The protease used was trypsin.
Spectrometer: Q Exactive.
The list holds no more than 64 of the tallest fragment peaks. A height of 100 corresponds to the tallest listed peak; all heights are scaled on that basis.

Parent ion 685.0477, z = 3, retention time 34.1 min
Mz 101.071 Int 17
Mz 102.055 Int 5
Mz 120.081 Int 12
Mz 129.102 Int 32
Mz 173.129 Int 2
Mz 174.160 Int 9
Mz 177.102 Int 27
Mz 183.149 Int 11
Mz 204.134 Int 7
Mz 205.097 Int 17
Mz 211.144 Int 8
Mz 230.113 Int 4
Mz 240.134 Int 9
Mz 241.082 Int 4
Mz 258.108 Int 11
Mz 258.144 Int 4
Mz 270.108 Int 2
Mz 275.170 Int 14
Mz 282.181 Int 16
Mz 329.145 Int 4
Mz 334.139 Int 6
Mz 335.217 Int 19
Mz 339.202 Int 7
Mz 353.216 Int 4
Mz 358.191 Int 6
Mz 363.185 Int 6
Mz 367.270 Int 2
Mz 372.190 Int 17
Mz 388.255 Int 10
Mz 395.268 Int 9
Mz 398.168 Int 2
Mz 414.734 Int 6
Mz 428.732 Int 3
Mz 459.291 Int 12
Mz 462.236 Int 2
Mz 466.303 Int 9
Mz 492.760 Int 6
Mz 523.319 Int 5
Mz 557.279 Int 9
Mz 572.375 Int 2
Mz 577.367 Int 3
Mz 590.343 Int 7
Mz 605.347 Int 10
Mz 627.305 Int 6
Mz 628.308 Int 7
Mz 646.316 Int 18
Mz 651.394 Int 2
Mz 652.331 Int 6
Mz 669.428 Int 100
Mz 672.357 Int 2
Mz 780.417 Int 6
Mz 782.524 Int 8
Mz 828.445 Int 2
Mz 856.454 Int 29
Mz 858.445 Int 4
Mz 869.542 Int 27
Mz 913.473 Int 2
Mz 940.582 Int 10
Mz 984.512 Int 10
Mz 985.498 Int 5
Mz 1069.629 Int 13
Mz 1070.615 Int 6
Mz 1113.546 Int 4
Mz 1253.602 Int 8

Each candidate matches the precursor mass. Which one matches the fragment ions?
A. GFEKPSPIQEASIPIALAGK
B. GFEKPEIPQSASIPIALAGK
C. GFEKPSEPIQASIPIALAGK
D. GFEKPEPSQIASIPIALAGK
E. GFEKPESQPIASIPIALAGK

Result: A, GFEKPSPIQEASIPIALAGK.

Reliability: 0.99
Fragment matches:
  101.071 Q immonium
  102.055 E immonium
  120.081 F immonium
  129.102 y1-H2O
  177.102 a2
  183.149 int. PI-CO
  204.134 y2
  205.097 b2
  211.144 int. PI
  230.113 int. QE-CO
  258.108 int. QE
  258.144 y3-NH3
  275.170 y3
  282.181 int. PIA
  329.145 int. QEA
  334.139 b3
  335.217 y7++
  339.202 int. PIQ
  363.185 b7-H2O++
  372.190 b7++
  388.255 y4
  428.732 b8++
  459.291 y5
  462.236 b4
  466.303 int. PIALA
  492.760 b9++
  523.319 int. PIALAG
  557.279 b10++
  572.375 y6
  590.343 y12-H2O++
  627.305 b12-H2O++
  628.308 b6-H2O
  646.316 b6
  652.331 int. PSPIQE
  669.428 y7
  856.454 b8
  869.542 y9
  940.582 y10
  984.512 b9
  1069.629 y11
  1113.546 b10
  1253.602 b12-H2O